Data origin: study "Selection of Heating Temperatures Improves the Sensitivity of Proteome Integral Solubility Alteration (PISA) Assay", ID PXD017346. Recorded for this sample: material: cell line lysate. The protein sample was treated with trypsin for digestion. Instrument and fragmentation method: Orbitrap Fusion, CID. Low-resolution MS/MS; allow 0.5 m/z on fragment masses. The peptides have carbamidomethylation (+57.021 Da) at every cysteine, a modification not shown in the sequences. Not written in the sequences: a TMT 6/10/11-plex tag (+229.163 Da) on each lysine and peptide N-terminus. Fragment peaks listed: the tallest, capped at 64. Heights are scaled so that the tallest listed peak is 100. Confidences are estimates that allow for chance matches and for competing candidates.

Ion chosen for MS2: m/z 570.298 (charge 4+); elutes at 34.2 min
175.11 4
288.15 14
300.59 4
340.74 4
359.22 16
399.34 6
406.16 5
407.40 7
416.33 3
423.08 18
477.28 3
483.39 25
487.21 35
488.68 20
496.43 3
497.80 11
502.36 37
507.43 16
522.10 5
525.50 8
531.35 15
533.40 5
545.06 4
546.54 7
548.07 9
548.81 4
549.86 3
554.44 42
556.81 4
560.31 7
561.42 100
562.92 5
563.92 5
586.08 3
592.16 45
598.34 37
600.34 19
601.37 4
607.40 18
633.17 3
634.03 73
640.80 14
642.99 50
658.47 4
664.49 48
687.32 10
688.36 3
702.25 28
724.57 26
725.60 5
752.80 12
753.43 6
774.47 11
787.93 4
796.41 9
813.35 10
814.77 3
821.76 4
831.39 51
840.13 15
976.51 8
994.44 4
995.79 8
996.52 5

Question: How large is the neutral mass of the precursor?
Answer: 2277.163 Da, from (m/z − 1.00728) × 4.

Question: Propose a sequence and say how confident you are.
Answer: HEALMSDLSAYGSSIQALR
Estimated confidence: 0.99
Other candidates: none

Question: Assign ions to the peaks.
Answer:
175.11,y1
288.15,y2
340.74,b4++
359.22,y3
406.16,b5++
416.33,y8++
487.21,y4
488.68,y9-H2O++
497.80,y9++
507.43,b7++
533.40,y10++
563.92,b8++
598.34,b9-H2O++
600.34,y5
601.37,y5 M+1
607.40,b9++
642.99,b10++
687.32,y6
688.36,y6 M+1
724.57,b11++
752.80,b12++
774.47,y7
796.41,b13++
813.35,y8-H2O
831.39,y8
840.13,b14++
976.51,y9-H2O
994.44,y9